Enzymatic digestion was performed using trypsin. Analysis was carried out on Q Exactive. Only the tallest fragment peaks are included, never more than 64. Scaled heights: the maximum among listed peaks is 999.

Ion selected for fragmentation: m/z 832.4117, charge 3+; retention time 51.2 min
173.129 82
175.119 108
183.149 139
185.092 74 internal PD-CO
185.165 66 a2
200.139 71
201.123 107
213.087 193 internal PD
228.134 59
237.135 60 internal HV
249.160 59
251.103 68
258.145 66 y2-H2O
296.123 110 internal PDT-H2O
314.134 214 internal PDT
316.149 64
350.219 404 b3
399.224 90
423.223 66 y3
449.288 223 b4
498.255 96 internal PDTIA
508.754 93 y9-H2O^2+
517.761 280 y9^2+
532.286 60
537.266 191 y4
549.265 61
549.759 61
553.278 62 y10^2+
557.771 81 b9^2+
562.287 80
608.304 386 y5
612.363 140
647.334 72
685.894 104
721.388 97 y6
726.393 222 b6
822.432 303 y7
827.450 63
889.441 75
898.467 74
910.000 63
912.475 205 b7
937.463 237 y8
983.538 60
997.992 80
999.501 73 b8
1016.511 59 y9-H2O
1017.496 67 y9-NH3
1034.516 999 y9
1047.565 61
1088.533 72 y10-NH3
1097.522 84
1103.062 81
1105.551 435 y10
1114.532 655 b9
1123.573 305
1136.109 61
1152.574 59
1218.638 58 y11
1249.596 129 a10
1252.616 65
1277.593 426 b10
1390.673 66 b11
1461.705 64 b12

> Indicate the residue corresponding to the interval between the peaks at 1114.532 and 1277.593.
The separation is 163.061, consistent with tyrosine (Y) at residue mass 163.063.

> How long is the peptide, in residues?
The peptide has 21 residues.

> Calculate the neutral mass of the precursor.
2494.213 Da, where the mass equals 3 times (m/z − 1.00728).

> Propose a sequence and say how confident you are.
VLHVYNWSDYIAPDTIANFEK
Confidence in the match: high, 99%

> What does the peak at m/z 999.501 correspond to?
m/z 999.501 represents b8, namely the first 8 residues (VLHVYNWS), charge 1+.

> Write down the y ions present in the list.
y3, y4, y5, y6, y7, y8, y9, y10 and y11.

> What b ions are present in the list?
b3, b4, b6, b7, b8, b9, b10, b11 and b12.